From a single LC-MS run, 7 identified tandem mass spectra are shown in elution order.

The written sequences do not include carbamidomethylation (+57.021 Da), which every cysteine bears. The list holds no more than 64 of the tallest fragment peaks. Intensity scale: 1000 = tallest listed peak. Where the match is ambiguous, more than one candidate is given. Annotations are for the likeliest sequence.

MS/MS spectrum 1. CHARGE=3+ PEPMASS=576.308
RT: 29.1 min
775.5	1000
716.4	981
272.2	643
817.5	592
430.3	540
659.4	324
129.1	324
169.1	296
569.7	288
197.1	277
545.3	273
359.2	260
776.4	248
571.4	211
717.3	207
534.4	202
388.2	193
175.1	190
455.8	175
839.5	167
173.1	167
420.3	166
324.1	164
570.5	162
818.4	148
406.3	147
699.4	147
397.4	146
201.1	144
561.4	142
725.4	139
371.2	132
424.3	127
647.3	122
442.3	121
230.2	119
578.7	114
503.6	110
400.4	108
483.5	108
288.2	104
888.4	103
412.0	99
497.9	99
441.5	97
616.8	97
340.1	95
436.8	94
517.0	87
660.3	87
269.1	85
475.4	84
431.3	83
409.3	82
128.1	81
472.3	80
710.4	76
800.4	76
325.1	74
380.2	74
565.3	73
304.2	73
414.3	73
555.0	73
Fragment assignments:
- 173.1: a(2)
- 175.1: y(1)
- 201.1: b(2)
- 288.2: y(2)
- 359.2: y(3)
- 409.3: y(8)^2+
- 414.3: a(4)
- 420.3: b(8)^2+
- 424.3: b(4)-H2O
- 430.3: y(4)
- 431.3: y(4) isotope
- 442.3: b(4)
- 455.8: b(9)^2+
- 545.3: y(5)
- 571.4: b(5)
- 659.4: y(6)
- 660.3: y(6) isotope
- 699.4: y(7)-NH3
- 716.4: y(7)
- 717.3: y(7) isotope
- 725.4: b(7)
- 800.4: y(8)-NH3
- 817.5: y(8)
- 818.4: y(8) isotope
- 839.5: b(8)
- 888.4: y(9)
Possible peptides: {"VTKIEPGNATGNDAAIR": 0.99}

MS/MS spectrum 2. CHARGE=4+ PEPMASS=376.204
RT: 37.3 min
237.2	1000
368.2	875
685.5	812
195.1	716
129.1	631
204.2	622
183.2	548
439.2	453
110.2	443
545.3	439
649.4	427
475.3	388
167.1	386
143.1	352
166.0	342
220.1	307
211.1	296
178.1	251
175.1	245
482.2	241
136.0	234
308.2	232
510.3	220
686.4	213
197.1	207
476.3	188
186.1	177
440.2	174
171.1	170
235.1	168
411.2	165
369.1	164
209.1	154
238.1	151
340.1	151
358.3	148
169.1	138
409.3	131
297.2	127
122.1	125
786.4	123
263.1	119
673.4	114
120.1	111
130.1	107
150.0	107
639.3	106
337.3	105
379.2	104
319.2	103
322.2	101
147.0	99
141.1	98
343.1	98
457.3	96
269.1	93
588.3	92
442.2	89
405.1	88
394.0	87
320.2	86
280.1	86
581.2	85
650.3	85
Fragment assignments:
- 110.2: imm(H)
- 129.1: y(1)-H2O
- 147.0: y(1)
- 186.1: y(2)-H2O
- 204.2: y(2)
- 209.1: a(2)
- 220.1: b(4)^2+
- 237.2: b(2)
- 319.2: y(3)
- 368.2: b(3)
- 369.1: b(3) isotope
- 409.3: b(8)^2+
- 439.2: b(4)
- 475.3: y(5)
- 510.3: b(5)
- 588.3: y(6)
- 685.5: y(7)
- 686.4: y(7) isotope
Possible peptides: {"VHMAAIGHPIVGDGK": 0.99}

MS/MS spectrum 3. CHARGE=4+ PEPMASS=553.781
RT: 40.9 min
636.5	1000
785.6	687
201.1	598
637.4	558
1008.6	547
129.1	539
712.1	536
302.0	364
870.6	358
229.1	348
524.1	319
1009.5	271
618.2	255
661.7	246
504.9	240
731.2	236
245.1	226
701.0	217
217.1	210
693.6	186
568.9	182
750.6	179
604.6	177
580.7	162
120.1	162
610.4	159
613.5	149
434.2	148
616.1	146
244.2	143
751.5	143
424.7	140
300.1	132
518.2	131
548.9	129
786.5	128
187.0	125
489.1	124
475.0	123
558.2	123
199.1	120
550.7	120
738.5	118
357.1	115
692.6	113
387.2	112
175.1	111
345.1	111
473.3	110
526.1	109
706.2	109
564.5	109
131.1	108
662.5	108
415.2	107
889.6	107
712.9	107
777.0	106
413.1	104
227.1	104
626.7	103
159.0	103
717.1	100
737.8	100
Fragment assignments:
- 120.1: imm(F)
- 175.1: y(1)
- 201.1: a(2)
- 229.1: b(2)
- 345.1: y(3)
- 473.3: y(4)
- 504.9: y(9)^2+
- 524.1: y(14)^3+
- 568.9: y(10)^2+
- 604.6: y(11)^2+
- 610.4: y(5)
- 661.7: y(12)^2+
- 712.1: y(13)^2+
- 737.8: b(14)^2+
- 785.6: y(14)^2+
- 870.6: y(16)^2+ or b(16)^2+
- 1008.6: y(9)
- 1009.5: y(9) isotope
Possible peptides: {"VEDEGLFTNAKPTAEHQAVR": 0.99}

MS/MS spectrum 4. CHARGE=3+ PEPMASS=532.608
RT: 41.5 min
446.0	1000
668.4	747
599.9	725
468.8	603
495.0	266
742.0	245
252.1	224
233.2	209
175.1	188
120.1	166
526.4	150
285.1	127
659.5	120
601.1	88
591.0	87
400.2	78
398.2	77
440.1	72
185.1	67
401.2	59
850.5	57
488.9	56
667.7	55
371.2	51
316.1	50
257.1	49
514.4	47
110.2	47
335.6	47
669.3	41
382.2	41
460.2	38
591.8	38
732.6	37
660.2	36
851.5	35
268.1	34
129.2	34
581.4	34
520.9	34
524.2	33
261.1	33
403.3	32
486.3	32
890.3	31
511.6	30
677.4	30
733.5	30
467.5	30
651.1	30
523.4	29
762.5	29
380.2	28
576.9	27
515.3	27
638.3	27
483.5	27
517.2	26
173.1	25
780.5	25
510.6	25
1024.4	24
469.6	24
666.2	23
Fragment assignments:
- 110.2: imm(H)
- 120.1: imm(F)
- 175.1: y(1)
- 233.2: a(2)
- 261.1: b(2)
- 380.2: b(3)-H2O
- 398.2: b(3)
- 446.0: y(10)^3+
- 468.8: y(7)^2+
- 495.0: y(11)^3+
- 514.4: y(4)
- 526.4: y(8)^2+
- 591.0: y(9)-H2O^2+
- 599.9: y(9)^2+
- 659.5: y(10)-H2O^2+
- 660.2: b(5)
- 668.4: y(10)^2+
- 742.0: y(11)^2+
Possible peptides: {"IFHFDHERIPER": 0.99}

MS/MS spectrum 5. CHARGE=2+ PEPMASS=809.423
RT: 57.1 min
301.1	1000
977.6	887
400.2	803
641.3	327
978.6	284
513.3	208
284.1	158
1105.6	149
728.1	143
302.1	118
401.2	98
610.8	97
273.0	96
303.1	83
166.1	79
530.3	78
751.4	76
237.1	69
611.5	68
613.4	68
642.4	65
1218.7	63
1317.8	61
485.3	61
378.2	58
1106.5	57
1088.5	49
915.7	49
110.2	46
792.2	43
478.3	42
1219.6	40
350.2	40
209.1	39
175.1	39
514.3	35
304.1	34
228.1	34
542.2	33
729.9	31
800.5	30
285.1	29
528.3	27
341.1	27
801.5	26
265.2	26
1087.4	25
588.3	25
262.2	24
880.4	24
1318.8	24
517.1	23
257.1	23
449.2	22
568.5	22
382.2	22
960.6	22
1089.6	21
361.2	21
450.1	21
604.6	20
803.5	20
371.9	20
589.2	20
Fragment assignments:
- 110.2: imm(H)
- 175.1: y(1)
- 262.2: y(2)
- 273.0: a(2)
- 284.1: b(2)-NH3
- 301.1: b(2)
- 361.2: y(3)
- 382.2: b(3)-H2O
- 400.2: b(3)
- 401.2: b(3) isotope
- 485.3: a(4)
- 513.3: b(4)
- 514.3: b(4) isotope
- 588.3: y(5)
- 613.4: a(5)
- 641.3: b(5)
- 642.4: b(5) isotope
- 728.1: y(12)^2+
- 751.4: y(6)
- 800.5: parent-H2O^2+
- 880.4: y(7)
- 960.6: y(8)-NH3
- 977.6: y(8)
- 978.6: y(8) isotope
- 1088.5: y(9)-NH3
- 1089.6: y(9)-NH3 isotope
- 1105.6: y(9)
- 1106.5: y(9) isotope
- 1218.7: y(10)
- 1219.6: y(10) isotope
- 1317.8: y(11)
- 1318.8: y(11) isotope
Possible peptides: {"YHVLQPEYNLVSR": 0.99}

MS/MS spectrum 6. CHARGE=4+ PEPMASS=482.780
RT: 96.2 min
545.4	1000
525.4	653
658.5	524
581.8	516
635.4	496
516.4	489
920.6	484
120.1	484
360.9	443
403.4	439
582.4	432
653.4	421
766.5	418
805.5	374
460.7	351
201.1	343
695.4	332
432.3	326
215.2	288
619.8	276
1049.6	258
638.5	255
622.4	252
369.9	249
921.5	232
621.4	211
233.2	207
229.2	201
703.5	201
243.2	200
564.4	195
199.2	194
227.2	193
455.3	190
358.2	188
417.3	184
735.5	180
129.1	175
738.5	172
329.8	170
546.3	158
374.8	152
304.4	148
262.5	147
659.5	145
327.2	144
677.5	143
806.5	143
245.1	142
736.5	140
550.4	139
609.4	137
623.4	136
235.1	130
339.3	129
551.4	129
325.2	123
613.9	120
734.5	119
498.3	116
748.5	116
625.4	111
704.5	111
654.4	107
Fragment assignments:
- 120.1: imm(F)
- 129.1: b(2)
- 327.2: b(7)^2+
- 329.8: y(5)^2+
- 374.8: b(8)-H2O^2+
- 403.4: y(6)^2+
- 432.3: y(3)
- 455.3: b(5)
- 460.7: y(7)^2+
- 525.4: y(8)^2+
- 545.4: y(4)
- 546.3: y(4) isotope
- 581.8: y(9)^2+
- 625.4: a(7)
- 635.4: b(7)-H2O
- 638.5: y(10)^2+
- 653.4: b(7)
- 654.4: b(7) isotope
- 658.5: y(5)
- 659.5: y(5) isotope
- 748.5: b(8)-H2O
- 805.5: y(6)
- 806.5: y(6) isotope
- 920.6: y(7)
- 921.5: y(7) isotope
- 1049.6: y(8)
Possible peptides: {"AGLRGPTLLEDFILREK": 0.99}

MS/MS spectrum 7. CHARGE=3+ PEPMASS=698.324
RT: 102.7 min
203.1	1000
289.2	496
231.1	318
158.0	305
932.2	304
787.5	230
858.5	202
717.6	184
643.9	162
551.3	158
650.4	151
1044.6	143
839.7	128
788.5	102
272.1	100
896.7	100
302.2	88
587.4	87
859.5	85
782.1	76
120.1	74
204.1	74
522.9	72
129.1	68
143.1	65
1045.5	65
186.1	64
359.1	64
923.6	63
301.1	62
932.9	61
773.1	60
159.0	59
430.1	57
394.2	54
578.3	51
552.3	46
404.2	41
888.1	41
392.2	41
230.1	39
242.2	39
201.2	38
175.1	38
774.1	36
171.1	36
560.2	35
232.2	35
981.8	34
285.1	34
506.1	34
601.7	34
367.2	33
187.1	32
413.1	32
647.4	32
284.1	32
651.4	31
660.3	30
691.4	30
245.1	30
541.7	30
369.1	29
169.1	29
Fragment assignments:
- 120.1: imm(F)
- 158.0: y(1)-NH3
- 175.1: y(1)
- 203.1: a(2)
- 231.1: b(2)
- 272.1: y(2)-NH3
- 289.2: y(2)
- 302.2: b(3)
- 394.2: y(6)^2+
- 404.2: y(3)
- 522.9: y(8)^2+
- 551.3: y(4)
- 552.3: y(4) isotope
- 587.4: y(9)^2+
- 643.9: y(10)^2+
- 650.4: y(5)
- 651.4: y(5) isotope
- 660.3: b(6)
- 717.6: y(11)^2+
- 782.1: y(12)^2+
- 787.5: y(6)
- 788.5: y(6) isotope
- 839.7: y(13)^2+
- 858.5: y(7)
- 859.5: y(7) isotope
- 896.7: y(14)^2+
- 932.2: y(15)^2+
- 1044.6: y(8)
- 1045.5: y(8) isotope
Possible peptides: {"MVANDEFLEWAHVFDNR": 0.99}

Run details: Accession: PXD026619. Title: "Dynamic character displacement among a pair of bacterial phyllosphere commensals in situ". Organisms in this study: Rhizobium sp. Leaf68 and Sphingomonas sp. Leaf257. Proteins were digested with trypsin. Tandem mass spectra were obtained on Orbitrap Fusion by means of HCD fragmentation. MS2 resolution: low (0.5 m/z tolerance).